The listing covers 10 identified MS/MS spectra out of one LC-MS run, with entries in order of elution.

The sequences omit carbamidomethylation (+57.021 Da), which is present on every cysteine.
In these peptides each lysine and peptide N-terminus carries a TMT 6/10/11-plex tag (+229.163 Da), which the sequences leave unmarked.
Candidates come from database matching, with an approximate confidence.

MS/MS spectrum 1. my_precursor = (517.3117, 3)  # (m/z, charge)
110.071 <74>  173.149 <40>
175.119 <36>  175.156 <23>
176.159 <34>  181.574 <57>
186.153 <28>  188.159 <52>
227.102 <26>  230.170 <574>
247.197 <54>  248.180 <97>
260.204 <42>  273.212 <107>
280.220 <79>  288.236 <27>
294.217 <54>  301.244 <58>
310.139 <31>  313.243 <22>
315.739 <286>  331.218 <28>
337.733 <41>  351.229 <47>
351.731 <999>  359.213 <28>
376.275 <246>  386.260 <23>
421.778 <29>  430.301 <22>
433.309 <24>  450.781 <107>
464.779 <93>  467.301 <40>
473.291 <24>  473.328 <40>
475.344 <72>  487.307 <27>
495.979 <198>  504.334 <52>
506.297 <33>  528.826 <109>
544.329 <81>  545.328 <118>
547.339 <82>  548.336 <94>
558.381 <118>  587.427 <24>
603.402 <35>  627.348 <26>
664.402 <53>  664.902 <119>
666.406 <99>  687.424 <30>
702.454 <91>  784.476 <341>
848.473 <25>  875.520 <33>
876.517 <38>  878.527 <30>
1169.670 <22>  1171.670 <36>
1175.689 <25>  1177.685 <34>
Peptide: KDPEM[Oxidation]VK
Posterior probability: 0.99
Modifications: oxidation on M5
Molecular formula: C60[13C]12H123N12[15N]3O19S
Calculated mass: 1548.9154 Da
Intensity explained: 51%
Bond coverage: 5 of 6
Residues whose order the peaks leave open: P3-E4
Labelled peaks:
tag ion	230.170
b1^2+	294.217
b2^2+	351.731
y1	376.275
b4^2+	464.779
y2	475.344
p-64^3+	495.979
y3-64	558.381
b1	587.427
y4-64	687.424
b2	702.454
y5-64	784.476
y5	848.473

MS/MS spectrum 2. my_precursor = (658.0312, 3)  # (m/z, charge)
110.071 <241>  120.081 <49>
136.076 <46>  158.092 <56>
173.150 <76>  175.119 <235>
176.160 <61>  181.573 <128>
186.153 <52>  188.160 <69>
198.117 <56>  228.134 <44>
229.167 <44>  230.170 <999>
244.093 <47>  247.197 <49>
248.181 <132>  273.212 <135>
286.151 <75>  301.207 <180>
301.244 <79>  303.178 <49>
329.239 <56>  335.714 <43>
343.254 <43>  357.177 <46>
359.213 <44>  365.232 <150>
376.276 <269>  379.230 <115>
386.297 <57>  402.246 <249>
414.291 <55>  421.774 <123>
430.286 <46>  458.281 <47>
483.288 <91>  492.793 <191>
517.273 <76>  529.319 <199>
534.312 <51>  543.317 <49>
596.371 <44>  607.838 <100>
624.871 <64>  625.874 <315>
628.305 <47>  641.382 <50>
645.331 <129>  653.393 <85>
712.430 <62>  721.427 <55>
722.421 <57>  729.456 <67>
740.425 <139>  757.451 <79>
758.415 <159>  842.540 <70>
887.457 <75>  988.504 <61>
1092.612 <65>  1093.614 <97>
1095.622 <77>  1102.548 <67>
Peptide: RNLGSINTELQDVQR
Posterior probability: 0.99
Modifications: only the fixed ones
Molecular formula: C79[13C]4H143N26[15N]O28
Calculated mass: 1971.0700 Da
Intensity explained: 49%
Bond coverage: 11 of 14
Residues whose order the peaks leave open: R1-G4
Labelled peaks:
y1-17	158.092
y1	175.119
tag ion	230.170
y2-17	286.151
y2	303.178
b4^2+	335.714
int(LQD)	357.177
b5^2+	379.230
y3	402.246
b2-17	483.288
b7^2+	492.793
y4	517.273
b8-18^2+	534.312
b8^2+	543.317
b3-17	596.371
b9^2+	607.838
y5-17	628.305
y5	645.331
b4-17	653.393
a5	729.456
b5-17	740.425
b5	757.451
y6	758.415
y7	887.457
y8	988.504
y9	1102.548

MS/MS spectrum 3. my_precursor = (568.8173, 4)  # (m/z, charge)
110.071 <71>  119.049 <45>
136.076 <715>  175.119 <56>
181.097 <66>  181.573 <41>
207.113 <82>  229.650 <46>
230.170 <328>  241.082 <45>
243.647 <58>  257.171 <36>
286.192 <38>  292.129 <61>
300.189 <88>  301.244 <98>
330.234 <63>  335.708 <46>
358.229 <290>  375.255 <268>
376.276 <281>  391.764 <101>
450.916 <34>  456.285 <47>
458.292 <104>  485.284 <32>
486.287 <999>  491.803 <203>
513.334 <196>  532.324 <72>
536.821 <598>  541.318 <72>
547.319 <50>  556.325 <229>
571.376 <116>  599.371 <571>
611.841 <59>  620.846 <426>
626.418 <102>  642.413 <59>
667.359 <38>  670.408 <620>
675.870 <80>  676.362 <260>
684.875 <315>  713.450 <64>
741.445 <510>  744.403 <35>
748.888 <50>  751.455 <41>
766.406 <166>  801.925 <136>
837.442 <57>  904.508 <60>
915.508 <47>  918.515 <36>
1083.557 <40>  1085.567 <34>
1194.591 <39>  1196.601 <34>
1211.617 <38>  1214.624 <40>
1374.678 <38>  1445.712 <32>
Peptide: QQLAAYQEEAERLHK
Posterior probability: 0.99
Modifications: only the fixed ones
Molecular formula: C94[13C]8H164N26[15N]2O30
Calculated mass: 2271.2377 Da
Intensity explained: 76%
Bond coverage: 14 of 14
Residues whose order the peaks leave open: none
Labelled peaks:
immonium H	110.071
immonium Y	136.076
tag ion	230.170
y2^2+	257.171
int(YQ)	292.129
a1	330.234
b1	358.229
y1	376.276
y4^2+	391.764
y5^2+	456.285
a2	458.292
b2	486.287
y6^2+	491.803
y2	513.334
y7-18^2+	547.319
y7^2+	556.325
a3	571.376
b3	599.371
y8-18^2+	611.841
y8^2+	620.846
y3	626.418
a4	642.413
b4	670.408
y9-18^2+	675.870
y9-17^2+	676.362
y9^2+	684.875
a5	713.450
b5	741.445
y10^2+	766.406
y11^2+	801.925
y12^2+	837.442
b6	904.508

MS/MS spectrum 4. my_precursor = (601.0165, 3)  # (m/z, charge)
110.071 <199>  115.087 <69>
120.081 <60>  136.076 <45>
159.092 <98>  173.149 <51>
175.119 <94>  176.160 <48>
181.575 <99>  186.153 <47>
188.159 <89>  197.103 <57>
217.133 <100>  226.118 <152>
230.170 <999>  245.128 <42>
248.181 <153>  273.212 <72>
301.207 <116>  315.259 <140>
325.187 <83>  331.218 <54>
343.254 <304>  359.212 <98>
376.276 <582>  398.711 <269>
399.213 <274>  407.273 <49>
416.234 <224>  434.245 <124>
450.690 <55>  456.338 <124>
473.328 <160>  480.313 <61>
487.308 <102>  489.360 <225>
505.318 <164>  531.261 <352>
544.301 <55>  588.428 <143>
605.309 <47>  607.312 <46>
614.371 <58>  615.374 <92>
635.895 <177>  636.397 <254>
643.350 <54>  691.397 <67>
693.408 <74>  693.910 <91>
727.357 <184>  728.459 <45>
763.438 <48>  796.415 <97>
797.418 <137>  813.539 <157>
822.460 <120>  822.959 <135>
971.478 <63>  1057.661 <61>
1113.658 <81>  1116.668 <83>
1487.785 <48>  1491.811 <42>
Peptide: ADDGRPFPQVIK
Posterior probability: 0.99
Modifications: only the fixed ones
Molecular formula: C76[13C]8H135N19[15N]2O22
Calculated mass: 1800.0300 Da
Intensity explained: 47%
Bond coverage: 8 of 11
Residues whose order the peaks leave open: G4-R5, P6-F7, P8-Q9
Labelled peaks:
immonium F	120.081
tag ion	230.170
a1	273.212
b1	301.207
int(PQV)	325.187
y1	376.276
y5^2+	407.273
b2	416.234
y2	489.360
b3	531.261
y3	588.428
b9^2+	607.312
y9^2+	635.895
y9^2+ iso1	636.397
y10^2+	693.408
y10^2+ iso1	693.910
b5-17	727.357
y5	813.539
b7-17	971.478
y7	1057.661

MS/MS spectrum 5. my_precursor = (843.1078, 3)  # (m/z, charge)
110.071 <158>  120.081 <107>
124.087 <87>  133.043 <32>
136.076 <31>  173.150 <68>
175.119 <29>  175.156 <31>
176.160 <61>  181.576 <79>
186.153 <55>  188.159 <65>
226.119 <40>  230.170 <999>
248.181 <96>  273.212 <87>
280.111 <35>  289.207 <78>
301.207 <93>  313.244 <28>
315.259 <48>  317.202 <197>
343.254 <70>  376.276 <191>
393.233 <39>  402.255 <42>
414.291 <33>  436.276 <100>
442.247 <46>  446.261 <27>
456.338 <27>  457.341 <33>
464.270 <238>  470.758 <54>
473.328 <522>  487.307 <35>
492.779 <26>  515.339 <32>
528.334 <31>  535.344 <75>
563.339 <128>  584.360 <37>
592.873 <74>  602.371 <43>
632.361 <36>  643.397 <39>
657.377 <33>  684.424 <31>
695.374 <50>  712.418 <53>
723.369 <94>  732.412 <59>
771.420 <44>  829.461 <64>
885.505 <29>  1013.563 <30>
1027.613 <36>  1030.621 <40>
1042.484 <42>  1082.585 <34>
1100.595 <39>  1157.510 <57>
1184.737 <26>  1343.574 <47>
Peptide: SFVCFGDDGEPQKEPK
Posterior probability: 0.99
Modifications: only the fixed ones
Molecular formula: C104[13C]12H178N23[15N]3O34S
Calculated mass: 2526.3033 Da
Intensity explained: 61%
Bond coverage: 10 of 15
Residues whose order the peaks leave open: F5-D7, G9-E10, P11-K13
Labelled peaks:
immonium F	120.081
immonium C(cam)	133.043
tag ion	230.170
a1	289.207
b1	317.202
y1	376.276
a2	436.276
b2-18	446.261
b2	464.270
y2	473.328
a3	535.344
b3	563.339
y3-18	584.360
y6^2+	592.873
y3	602.371
a4	695.374
int(EPQK)	712.418
b4	723.369
b7	1042.484
b8	1157.510
y6	1184.737
b10	1343.574

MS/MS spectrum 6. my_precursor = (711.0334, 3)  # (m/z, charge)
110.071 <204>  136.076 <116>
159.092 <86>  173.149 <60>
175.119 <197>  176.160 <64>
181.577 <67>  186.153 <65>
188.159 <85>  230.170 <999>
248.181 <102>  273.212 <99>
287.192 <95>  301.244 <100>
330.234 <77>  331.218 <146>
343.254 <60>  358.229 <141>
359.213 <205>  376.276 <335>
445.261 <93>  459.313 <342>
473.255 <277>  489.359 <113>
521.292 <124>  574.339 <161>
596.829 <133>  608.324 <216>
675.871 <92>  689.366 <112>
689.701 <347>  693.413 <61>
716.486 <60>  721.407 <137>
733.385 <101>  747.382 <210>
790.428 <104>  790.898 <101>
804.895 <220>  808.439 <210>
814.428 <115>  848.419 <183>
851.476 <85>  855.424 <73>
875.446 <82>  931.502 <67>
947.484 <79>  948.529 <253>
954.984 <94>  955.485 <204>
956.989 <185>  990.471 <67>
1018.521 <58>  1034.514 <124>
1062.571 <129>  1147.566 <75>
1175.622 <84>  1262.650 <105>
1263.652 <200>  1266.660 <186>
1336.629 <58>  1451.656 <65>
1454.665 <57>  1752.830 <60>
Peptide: GAYSLSIRDWDDM[Oxidation]K
Posterior probability: 0.99
Modifications: oxidation on M13
Molecular formula: C88[13C]8H149N21[15N]2O29S
Calculated mass: 2130.0821 Da
Intensity explained: 48%
Bond coverage: 10 of 13
Residues whose order the peaks leave open: I7-D9, W10-D11
Labelled peaks:
immonium Y	136.076
immonium W	159.092
tag ion	230.170
b1	287.192
a2	330.234
b2	358.229
y1	376.276
y2-64	459.313
b3	521.292
y3-64	574.339
b9^2+	596.829
b4	608.324
y4-64	689.366
p-64^3+	689.701
a5	693.413
b5	721.407
b11^2+	747.382
b6-18	790.428
b12^2+	804.895
b6	808.439
y5-64	875.446
y6-64	990.471
b9-17	1175.622
Looks chimeric with: TVSSEDVAEMHNILK/3 at m/z 711.05, with y2 489.359, y4 716.486, b6 848.419, b7 947.484, b8 1018.521, b9 1147.566

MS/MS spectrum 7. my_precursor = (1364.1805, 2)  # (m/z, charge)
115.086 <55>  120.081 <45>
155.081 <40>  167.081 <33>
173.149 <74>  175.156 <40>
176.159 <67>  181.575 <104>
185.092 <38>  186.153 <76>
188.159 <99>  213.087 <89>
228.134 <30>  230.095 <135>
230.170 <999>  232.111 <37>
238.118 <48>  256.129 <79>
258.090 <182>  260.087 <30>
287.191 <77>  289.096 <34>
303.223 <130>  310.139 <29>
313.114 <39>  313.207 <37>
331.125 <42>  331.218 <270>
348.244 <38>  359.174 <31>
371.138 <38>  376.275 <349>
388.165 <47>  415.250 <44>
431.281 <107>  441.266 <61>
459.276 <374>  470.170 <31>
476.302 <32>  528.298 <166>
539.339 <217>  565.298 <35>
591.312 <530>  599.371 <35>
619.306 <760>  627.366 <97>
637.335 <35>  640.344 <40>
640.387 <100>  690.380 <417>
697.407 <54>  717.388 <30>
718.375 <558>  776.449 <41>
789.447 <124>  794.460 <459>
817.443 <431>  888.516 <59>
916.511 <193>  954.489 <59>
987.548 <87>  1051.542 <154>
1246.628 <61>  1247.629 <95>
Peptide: TQCVVVAGSDAFPDPCPGTYK
Posterior probability: 0.99
Modifications: only the fixed ones
Molecular formula: C114[13C]8H189N27[15N]2O37S2
Calculated mass: 2726.3450 Da
Intensity explained: 84%
Bond coverage: 15 of 20
Residues whose order the peaks leave open: G8-D10, A11-D14
Labelled peaks:
immonium F	120.081
int(PG)	155.081
int(PD-28)	185.092
int(PD)	213.087
int(VAG)	228.134
int(PC-28)	230.095
tag ion	230.170
int(PGT-18)	238.118
int(PGT)	256.129
int(PC)	258.090
int(GSD)	260.087
int(QC)	289.096
a1	303.223
int(PDP)	310.139
int(AGSD)	331.125
b1	331.218
int(CVV)	359.174
y1	376.275
int(QCV)	388.165
a2	431.281
b2-18	441.266
b2	459.276
int(PDPC)	470.170
y2	539.339
a3	591.312
b3	619.306
y3	640.387
a4	690.380
y4	697.407
b4	718.375
y5-18	776.449
a5	789.447
y5	794.460
b5	817.443
a6	888.516
b6	916.511
y6	954.489
b7	987.548
y7	1051.542
b10	1246.628

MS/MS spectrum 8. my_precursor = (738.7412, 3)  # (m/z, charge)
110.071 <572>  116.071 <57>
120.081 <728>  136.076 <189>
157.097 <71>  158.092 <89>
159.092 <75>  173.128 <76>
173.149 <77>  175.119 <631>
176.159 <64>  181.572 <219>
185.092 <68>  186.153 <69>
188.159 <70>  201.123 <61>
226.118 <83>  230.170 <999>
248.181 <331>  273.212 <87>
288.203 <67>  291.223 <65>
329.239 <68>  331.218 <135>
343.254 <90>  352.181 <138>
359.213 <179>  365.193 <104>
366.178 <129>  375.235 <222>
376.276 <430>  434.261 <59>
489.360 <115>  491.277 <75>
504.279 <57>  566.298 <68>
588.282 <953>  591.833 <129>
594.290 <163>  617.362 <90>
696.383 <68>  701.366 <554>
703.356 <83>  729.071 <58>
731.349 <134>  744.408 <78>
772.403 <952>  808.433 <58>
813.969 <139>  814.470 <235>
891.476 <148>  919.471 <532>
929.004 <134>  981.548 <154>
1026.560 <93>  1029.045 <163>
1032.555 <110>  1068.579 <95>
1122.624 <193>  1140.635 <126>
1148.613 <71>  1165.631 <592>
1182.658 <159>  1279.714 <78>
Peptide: EGGDIAFIPSPQRLESIR
Posterior probability: 0.99
Modifications: only the fixed ones
Molecular formula: C95[13C]4H161N26[15N]O30
Calculated mass: 2213.2007 Da
Intensity explained: 65%
Bond coverage: 11 of 17
Residues whose order the peaks leave open: G2-D4, P9-R13
Labelled peaks:
immonium F	120.081
int(PS-28)	157.097
y1-17	158.092
int(SI-28)	173.128
y1	175.119
int(PS)	185.092
int(SI)	201.123
int(PQ)	226.118
tag ion	230.170
y2	288.203
a1	331.218
b1	359.213
y3	375.235
y8-17^2+	491.277
y4	504.279
b4	588.282
y10^2+	591.833
y5	617.362
b5	701.366
a6	744.408
b6	772.403
y14^2+	813.969
y14^2+ iso1	814.470
y16-17^2+	891.476
b7	919.471
y8-17	981.548
b8	1032.555
y9-17	1068.579
y10-17	1165.631
y10	1182.658

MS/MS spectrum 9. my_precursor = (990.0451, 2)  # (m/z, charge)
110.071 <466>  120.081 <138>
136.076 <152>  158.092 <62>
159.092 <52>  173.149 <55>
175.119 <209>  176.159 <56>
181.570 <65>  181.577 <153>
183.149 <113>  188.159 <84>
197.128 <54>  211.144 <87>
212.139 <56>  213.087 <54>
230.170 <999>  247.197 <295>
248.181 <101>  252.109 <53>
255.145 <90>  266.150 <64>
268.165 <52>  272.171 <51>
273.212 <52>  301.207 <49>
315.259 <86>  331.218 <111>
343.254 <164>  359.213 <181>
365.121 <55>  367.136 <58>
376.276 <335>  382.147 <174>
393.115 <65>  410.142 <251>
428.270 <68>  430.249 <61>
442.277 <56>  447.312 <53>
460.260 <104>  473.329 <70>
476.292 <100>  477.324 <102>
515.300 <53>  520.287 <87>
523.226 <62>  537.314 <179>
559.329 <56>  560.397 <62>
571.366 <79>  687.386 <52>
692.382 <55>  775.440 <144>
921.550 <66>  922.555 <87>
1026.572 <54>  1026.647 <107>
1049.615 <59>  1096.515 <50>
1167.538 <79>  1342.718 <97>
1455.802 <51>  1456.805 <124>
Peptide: ETVQNEAYLGLPIFR
Posterior probability: 0.90
Modifications: only the fixed ones
Molecular formula: C88[13C]4H144N21[15N]O26
Calculated mass: 1978.0727 Da
Intensity explained: 30%
Bond coverage: 6 of 14
Residues whose order the peaks leave open: N5-E6, A7-F14
Labelled peaks:
immonium F	120.081
immonium Y	136.076
y1-17	158.092
y1	175.119
tag ion	230.170
a1	331.218
b1	359.213
b2	460.260
y4-17	515.300
b3	559.329
b4	687.386
y9	1049.615

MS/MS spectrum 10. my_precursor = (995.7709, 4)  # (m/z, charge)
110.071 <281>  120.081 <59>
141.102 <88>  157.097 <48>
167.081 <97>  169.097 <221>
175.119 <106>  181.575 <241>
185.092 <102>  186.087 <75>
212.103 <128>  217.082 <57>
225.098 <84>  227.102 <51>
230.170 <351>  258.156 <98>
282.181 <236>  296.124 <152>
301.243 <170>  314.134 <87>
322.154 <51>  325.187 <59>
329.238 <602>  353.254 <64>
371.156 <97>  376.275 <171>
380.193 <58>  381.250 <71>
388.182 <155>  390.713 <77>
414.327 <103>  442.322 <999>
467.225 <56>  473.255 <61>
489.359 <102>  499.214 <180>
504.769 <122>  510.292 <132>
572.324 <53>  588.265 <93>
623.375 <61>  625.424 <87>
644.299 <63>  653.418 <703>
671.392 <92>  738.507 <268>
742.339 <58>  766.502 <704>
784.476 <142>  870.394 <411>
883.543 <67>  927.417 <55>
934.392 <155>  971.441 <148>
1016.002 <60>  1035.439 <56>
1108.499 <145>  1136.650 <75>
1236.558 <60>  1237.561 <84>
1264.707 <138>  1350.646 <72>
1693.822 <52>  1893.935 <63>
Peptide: VIPNLPSEGQPALVEIHSLETLLQHTPEQEEM[Oxidation]R
Posterior probability: 0.90
Modifications: oxidation on M32
Molecular formula: C171[13C]4H284N45[15N]O57S
Calculated mass: 3979.0564 Da
Intensity explained: 81%
Bond coverage: 10 of 32
Residues whose order the peaks leave open: P3-N4, P6-G9, P11-H25, P27-E31
Labelled peaks:
immonium H	110.071
int(PA-28)	141.102
int(PS-28)	157.097
int(PS-18)	167.081
int(PA)	169.097
y1	175.119
int(PS)	185.092
int(GQ)	186.087
int(PN)	212.103
int(SE)	217.082
int(HS)	225.098
int(PE)	227.102
tag ion	230.170
y2-64	258.156
int(PAL)	282.181
int(PSE-18)	296.124
a1	301.243
int(PSE)	314.134
y2	322.154
int(IPN)	325.187
b1	329.238
int(PSEG)	371.156
int(EIH)	380.193
int(PALV)	381.250
a2	414.327
b2	442.322
int(EIHS)	467.225
int(PSEGQ)	499.214
int(PALVE)	510.292
int(PALVEI)	623.375
a4	625.424
y5-64	644.299
b4	653.418
a5	738.507
b5	766.502
y14-17^2+	870.394
y7	934.392
y8-64	971.441
y8	1035.439
y9-64	1108.499
b9	1136.650
y10-64	1236.558
y10-64 iso1	1237.561
b10	1264.707

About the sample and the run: The analysed material came from Mus musculus. Hippocampus lysis, trypsin digestion, TMT 10-plex labelling, pooling, C18 cleanup, sequential TiO2/Fe-NTA phosphoenrichment (flow-through for total proteome), high-pH reversed-phase fractionation; DDA on Orbitrap Eclipse with HCD MS2 or SPS MS3. Recorded for this sample: strain: C57BL/6J background; material: hippocampus; time: postnatal day 20; extract: total proteome (phospho-enrichment flow-through), high-pH reversed-phase fraction; tmt mix: 5 control and 5 Ndr1/2 double knockout hippocampi; fraction: high-pH fraction 4. The digestion used trypsin. Recorded with HCD fragmentation (instrument: Orbitrap Eclipse).